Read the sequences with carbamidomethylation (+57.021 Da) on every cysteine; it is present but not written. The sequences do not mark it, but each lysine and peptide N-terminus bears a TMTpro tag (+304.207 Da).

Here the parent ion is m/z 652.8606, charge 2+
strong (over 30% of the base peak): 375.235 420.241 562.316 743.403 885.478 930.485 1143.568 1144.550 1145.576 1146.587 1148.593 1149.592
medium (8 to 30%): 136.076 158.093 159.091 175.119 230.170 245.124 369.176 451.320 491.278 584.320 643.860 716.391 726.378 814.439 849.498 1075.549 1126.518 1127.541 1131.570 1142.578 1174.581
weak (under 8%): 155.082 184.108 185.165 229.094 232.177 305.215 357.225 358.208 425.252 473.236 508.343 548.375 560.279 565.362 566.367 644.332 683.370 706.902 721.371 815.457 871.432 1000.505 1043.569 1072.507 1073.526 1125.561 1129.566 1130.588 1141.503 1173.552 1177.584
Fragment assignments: 175.119 y1+ +R; 375.235 y3+ +LS; 743.403 y7+; 814.439 y8+ +A; 885.478 y9+ +A; 420.241 b1+ +D; 491.278 b2+ +A; 562.316 b3+ +A; 716.391 b5+ +PG; 815.457 b6+ +V; 930.485 b7+ +D; 1043.569 b8+ +L; 158.093 y1-NH3+; 245.124 y2-NH3+; 357.225 y3-H2O+; 358.208 y3-NH3+; 473.236 y4-NH3+; 726.378 y7-NH3+; 643.860 precursor-H2O++; 155.082 PG internal; 369.176 PGVD internal; 305.215 cleaved tag
Rank 1: DAAPGVDLSR
How sure: 99%
Mods: only the fixed ones; Formula: C49[13C]7H94N14[15N]2O19; Calculated mass: 1303.7057 Da; Bond coverage: 8 of 9; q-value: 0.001; Order not fixed by the main ion series: P4-G5

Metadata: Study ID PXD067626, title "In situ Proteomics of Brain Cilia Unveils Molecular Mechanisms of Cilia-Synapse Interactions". In terms of species, the sample is from Mus musculus. Conditions of this sample: extract: streptavidin-enriched biotinylated proteins; fraction: fraction 3. Proteins were digested with trypsin. Fragmentation used: HCD.